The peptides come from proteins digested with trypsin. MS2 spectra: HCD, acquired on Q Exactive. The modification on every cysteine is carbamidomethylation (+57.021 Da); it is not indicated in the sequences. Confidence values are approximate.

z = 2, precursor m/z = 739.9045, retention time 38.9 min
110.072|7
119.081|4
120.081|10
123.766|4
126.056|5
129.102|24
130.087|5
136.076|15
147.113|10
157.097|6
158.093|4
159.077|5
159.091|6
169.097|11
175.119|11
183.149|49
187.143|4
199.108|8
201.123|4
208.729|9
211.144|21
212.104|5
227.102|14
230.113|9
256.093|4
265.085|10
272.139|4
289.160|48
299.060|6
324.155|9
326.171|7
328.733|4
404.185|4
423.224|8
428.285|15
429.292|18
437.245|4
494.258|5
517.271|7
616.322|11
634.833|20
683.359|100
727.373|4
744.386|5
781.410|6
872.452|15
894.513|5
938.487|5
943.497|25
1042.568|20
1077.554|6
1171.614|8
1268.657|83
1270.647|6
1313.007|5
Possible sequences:
* LPPEVAQQVIDGGR, secure, 99%
Modifications: none
Elemental formula: C64H107N19O21
Calculated monoisotopic mass: 1477.7889 Da
Error: +3.8 ppm
Intensity explained: 67%
Bonds covered: 11 of 13
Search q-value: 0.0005
Order not shown by the fragments: Q8-V9
Marked peaks:
683.36: y13²⁺
1268.66: y12
183.15: a2
289.16: y3
943.50: y9
211.14: b2
1042.57: y10
634.83: y12²⁺
872.45: y8
227.10: int(PE)
175.12: y1
324.16: int(PPE)
423.22: int(PPEV)
199.11: int(PE-CO)
1171.61: y11
326.17: int(PEV)
517.27: y5
494.26: int(PPEVA)
744.39: y7
404.19: y4
437.25: b4
272.14: y3-NH3
727.37: y7-NH3
158.09: y1-NH3